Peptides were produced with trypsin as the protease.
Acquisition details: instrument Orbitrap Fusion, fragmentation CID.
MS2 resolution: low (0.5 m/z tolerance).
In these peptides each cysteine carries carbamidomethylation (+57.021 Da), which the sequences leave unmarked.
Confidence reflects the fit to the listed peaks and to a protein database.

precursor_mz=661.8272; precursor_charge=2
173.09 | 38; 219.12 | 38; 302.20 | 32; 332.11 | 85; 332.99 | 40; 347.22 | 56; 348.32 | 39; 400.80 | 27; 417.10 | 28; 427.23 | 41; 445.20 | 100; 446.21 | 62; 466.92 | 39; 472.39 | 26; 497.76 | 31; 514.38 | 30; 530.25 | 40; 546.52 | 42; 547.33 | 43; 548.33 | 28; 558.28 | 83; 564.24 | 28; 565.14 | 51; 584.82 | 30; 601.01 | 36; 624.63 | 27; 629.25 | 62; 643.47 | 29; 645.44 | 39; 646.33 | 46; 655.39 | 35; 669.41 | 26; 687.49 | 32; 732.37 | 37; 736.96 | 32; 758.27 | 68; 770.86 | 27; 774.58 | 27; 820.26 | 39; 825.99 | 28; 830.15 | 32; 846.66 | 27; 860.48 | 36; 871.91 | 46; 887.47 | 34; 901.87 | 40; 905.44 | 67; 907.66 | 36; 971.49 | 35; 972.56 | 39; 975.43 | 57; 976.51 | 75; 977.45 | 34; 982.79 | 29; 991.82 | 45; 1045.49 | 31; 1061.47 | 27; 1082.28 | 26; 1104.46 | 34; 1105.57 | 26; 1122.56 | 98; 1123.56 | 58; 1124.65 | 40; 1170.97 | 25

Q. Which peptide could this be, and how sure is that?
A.
  SEDLIAEFAQVT (0.99)

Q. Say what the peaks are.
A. 219.12 -> y2, 332.11 -> b3, 347.22 -> y3, 417.10 -> a4, 427.23 -> b4-H2O, 445.20 -> b4, 558.28 -> b5, 629.25 -> b6, 758.27 -> b7, 887.47 -> b8-H2O, 905.44 -> b8, 976.51 -> b9, 977.45 -> b9 isotope, 1104.46 -> b10, 1105.57 -> b10 isotope

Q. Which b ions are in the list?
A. b3, b4, b5, b6, b7, b8, b9 and b10.

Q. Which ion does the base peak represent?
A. m/z 445.20 = b4; the first 4 residues (SEDL), charge 1+.

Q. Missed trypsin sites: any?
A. Zero.

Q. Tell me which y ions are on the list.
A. y2 and y3.